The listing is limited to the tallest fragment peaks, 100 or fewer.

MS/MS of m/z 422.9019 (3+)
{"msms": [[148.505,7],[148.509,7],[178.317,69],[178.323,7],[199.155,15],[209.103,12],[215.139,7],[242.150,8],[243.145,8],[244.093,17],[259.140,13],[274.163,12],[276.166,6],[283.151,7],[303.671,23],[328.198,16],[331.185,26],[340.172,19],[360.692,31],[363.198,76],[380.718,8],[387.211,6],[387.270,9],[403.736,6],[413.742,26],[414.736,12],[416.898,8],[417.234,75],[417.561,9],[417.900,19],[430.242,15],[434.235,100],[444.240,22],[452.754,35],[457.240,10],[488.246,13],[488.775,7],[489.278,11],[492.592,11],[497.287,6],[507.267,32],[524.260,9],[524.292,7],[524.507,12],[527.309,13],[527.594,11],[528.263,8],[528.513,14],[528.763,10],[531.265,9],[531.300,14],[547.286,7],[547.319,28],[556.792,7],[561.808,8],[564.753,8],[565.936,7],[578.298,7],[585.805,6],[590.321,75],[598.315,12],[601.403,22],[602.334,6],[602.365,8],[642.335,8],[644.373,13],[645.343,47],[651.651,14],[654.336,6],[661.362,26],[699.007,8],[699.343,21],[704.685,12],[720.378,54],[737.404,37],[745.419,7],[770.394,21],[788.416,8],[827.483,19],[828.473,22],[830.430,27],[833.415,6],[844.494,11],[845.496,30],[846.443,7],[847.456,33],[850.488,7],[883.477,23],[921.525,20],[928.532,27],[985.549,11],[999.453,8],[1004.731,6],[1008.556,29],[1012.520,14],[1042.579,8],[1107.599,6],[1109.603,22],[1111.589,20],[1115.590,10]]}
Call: AHGGAIVNLASTR
Confidence: confident
Other candidates: -
PTMs: none
Elemental formula: C53H91N19O17
Calculated mass: 1265.6840 Da
Error: -0.1 ppm
Annotated peaks:
mz,ion
276.17,y2 +TR
363.20,y3 +S
434.24,y4 +A
547.32,y5 +L
274.16,y5++
661.36,y6 +N
331.19,y6++
380.72,y7++ +V
531.30,z5
645.34,z6 +N
928.53,z9 +AIV
985.55,z10 +G
1042.58,z11 +G
590.32,z12++ +H
209.10,b2 +AH
507.27,b6
303.67,b7++ +V
720.38,b8 +N
360.69,b8++
417.23,b9++ +L
452.75,b10++ +A
283.15,c3 +AHG
340.17,c4 +G
524.29,c6 +AI
737.40,c8 +VN
850.49,c9 +L
921.53,c10 +A
1008.56,c11 +S
1109.60,c12 +T
259.14,y2-NH3
745.42,z7+H
444.24,b10-NH3++
416.90,parent-H2O+++
242.15,internal-GAI

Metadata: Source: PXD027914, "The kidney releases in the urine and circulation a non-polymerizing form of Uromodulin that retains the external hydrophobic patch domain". Experimental condition: organism: Homo sapiens; method: Orbitrap Fusion Lumos, trypsin digest, EThcD. The enzyme used for digestion was trypsin. The peptide ions were fragmented by EThcD.